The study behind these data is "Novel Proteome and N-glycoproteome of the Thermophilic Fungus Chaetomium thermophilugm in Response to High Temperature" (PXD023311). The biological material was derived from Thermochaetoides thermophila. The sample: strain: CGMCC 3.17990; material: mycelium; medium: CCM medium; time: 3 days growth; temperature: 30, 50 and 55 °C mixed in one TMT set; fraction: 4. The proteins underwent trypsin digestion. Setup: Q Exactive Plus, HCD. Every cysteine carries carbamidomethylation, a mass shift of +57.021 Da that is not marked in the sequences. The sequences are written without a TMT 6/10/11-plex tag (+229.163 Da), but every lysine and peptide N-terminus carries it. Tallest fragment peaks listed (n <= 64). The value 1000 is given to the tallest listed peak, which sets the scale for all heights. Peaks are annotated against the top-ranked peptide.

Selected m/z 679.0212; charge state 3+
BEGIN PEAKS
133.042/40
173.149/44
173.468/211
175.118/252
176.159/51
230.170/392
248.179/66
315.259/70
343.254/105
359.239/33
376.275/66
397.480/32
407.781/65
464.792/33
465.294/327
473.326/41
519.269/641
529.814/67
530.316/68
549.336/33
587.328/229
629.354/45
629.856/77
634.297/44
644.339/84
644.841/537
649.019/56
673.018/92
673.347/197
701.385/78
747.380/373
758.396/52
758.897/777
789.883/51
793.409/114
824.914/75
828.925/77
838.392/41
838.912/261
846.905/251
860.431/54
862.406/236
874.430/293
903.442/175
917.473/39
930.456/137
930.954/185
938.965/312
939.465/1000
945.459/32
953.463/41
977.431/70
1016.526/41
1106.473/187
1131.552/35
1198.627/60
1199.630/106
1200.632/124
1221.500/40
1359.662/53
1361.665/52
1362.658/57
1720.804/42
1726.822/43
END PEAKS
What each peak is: y1 +R at 175.118, y3 +AI at 359.239, y4 +C at 519.269, y5 +D at 634.297, y6 +L at 747.380, y7 +D at 862.406, y8 +D at 977.431, y9 +E at 1106.473, y10 +D at 1221.500, y11++ +K at 789.883, y12++ +N at 846.905, b1 +I at 343.254, b3++ +NK at 407.781, b4++ +D at 465.294, b5++ +E at 529.814, b6++ +D at 587.328, b7++ +D at 644.841, b8++ +L at 701.385, b9++ +D at 758.897, b10++ +C at 838.912, b11++ +A at 874.430, y12-NH3++ at 838.392, a1 at 315.259, p-H2O+++ at 673.018, p-NH3+++ at 673.347, imm C(cam) at 133.042, tag ion at 230.170, b5++ iso1 at 530.316
Proposed sequence: INKDEDDLDCAIR 0.99
Modified residues: only the fixed ones
Chemical formula: C79[13C]8H145N21[15N]2O30S
Monoisotopic mass: 2034.0457 Da
Backbone bonds with an ion: 12 of 12
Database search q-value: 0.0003
Protein's organism: Chaetomium thermophilum
Measured neutral mass: 2034.042 Da